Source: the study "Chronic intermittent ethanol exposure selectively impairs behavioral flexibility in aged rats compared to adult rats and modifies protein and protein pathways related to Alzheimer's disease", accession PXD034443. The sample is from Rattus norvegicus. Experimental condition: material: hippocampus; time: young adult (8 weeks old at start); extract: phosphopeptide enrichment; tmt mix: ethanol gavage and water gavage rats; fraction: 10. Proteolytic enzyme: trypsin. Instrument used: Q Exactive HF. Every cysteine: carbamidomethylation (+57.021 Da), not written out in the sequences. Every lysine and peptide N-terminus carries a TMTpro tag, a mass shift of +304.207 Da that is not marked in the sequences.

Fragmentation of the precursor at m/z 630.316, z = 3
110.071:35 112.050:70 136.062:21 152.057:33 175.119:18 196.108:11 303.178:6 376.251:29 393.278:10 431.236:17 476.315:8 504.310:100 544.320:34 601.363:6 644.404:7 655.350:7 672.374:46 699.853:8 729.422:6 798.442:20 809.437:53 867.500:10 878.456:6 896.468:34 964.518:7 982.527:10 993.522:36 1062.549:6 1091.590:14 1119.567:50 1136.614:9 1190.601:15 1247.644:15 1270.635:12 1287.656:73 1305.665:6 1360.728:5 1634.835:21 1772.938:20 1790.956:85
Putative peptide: AQPAGS[Phospho]PSHQIQQR 0.99
Bond coverage: 12 of 13 | Protein: Retinoblastoma-like protein 2 (Rbl2, O55081) | Organism: Rattus norvegicus
Peak annotations: y1 +R at 175.12 | y2 +Q at 303.18 | y3 +Q at 431.24 | y4 +I at 544.32 | y5 +Q at 672.37 | y6 +H at 809.44 | y7 +S at 896.47 | y8 +P at 993.52 | b1 +A at 376.25 | b2 +Q at 504.31 | b3 +P at 601.36 | b5 +AG at 729.42 | y5-NH3 at 655.35 | y7-H2O at 878.46 | y9-H3PO4 at 1062.55 | y11-H3PO4 at 1190.60 | y12-H3PO4 at 1287.66 | b6-H3PO4 at 798.44 | b8-H3PO4 at 982.53 | b10-H3PO4 at 1247.64 | b11-H3PO4 at 1360.73 | a2 at 476.32 | H immonium at 110.07